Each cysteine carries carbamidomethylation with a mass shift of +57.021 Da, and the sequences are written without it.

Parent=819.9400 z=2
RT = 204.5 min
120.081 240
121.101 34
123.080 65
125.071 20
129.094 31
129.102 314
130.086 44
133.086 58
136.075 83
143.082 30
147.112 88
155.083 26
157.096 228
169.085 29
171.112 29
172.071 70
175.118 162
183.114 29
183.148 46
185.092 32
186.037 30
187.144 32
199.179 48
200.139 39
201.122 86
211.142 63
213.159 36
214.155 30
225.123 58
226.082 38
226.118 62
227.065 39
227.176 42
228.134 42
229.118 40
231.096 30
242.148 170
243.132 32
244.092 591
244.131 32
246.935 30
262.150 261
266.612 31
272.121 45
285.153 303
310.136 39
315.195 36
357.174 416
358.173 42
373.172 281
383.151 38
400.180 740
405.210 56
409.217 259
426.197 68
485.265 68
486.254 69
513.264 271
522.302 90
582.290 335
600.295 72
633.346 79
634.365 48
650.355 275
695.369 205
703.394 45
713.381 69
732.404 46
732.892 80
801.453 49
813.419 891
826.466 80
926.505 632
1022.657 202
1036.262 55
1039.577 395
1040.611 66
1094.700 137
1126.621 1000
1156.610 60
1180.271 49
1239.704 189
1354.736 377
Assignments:
* 175.118 = y1
* 262.150 = y2
* 409.217 = y3
* 522.302 = y4
* 650.355 = y5
* 813.419 = y6
* 926.505 = y7
* 1126.621 = y9
* 1239.704 = y10
* 1354.736 = y11
* 157.096 = b1
* 285.153 = b2
* 400.180 = b3
* 513.264 = b4
* 600.295 = b5
* 713.381 = b6
* 826.466 = b7
* 732.892 = y12-H2O++
* 383.151 = b3-NH3
* 582.290 = b5-H2O
* 695.369 = b6-H2O
* 129.102 = a1
* 183.114 = int. LS-H2O
* 199.179 = int. LL-CO
* 201.122 = int. LS
* 214.155 = int. QL-CO
* 227.176 = int. LL
* 229.118 = int. DL
* 242.148 = int. QL
* 244.092 = int. QD
* 357.174 = int. QDL
* 405.210 = int. LYQ
* 120.081 = immonium F
* 136.075 = immonium Y
Call: (+43.01)-IQDLSLLYQLFSR (prob. 99%)
PTMs: carbamylation on the N-terminus | Molecular formula: C75H119N19O22 | Calculated monoisotopic mass: 1637.8777 Da | Intensity explained: 74% | Organism: Homo sapiens | Neutral mass: 1637.865 Da | Order taken from the database: none

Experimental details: The material is from Homo sapiens. The proteins had been digested by trypsin. For these spectra the fragmentation method was HCD.